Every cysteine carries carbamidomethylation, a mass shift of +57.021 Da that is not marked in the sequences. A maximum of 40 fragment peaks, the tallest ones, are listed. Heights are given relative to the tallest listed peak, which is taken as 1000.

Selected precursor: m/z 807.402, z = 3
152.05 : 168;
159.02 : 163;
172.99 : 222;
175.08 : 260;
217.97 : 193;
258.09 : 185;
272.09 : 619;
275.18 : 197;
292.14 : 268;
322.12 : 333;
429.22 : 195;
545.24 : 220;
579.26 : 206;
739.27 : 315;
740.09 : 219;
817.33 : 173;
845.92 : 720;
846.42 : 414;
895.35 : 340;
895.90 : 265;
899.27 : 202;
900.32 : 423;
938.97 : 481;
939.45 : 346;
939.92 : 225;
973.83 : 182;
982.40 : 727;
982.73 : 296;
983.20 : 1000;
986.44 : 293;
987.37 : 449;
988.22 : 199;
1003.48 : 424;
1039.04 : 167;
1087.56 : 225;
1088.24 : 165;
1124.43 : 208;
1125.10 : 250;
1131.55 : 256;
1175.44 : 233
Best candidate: unassigned
Observed mass: 2419.184 Da

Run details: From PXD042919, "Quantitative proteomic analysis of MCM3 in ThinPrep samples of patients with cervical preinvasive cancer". Taxon: Homo sapiens. Sample details: material: cervical cytology cells (ThinPrep liquid-based sample); method: Orbitrap Fusion Lumos, DDA. For digestion, trypsin was used. Low-resolution MS/MS; allow 0.5 m/z on fragment masses.